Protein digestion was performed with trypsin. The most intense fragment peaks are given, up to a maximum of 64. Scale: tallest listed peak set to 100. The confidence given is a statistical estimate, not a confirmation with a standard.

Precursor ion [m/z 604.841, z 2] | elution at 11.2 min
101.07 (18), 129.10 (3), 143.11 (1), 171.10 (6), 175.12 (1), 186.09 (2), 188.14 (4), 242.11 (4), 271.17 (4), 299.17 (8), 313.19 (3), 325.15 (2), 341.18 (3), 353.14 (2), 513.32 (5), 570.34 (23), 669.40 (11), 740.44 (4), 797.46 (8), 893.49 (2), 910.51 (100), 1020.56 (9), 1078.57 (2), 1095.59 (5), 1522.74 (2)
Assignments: y1 175.12; y5 513.32; y6 570.34; y7 669.40; y8 740.44; y9 797.46; y10 910.51; y12 1095.59; b3 299.17; y10-NH3 893.49; y12-NH3 1078.57; a3 271.17; GQ internal 186.09; QP[Oxidation] internal 242.11; P[Oxidation]GAV internal 341.18; immonium Q 101.07
Plausible peptides: {"IGQP[Oxidation]GAVGPAGIR": "good"}
Matched intensity: 86%; Backbone bonds with an ion: 8 of 12; Measured neutral mass: 1207.667 Da; Order not fixed by the main ion series: G2-Q3, P9-I12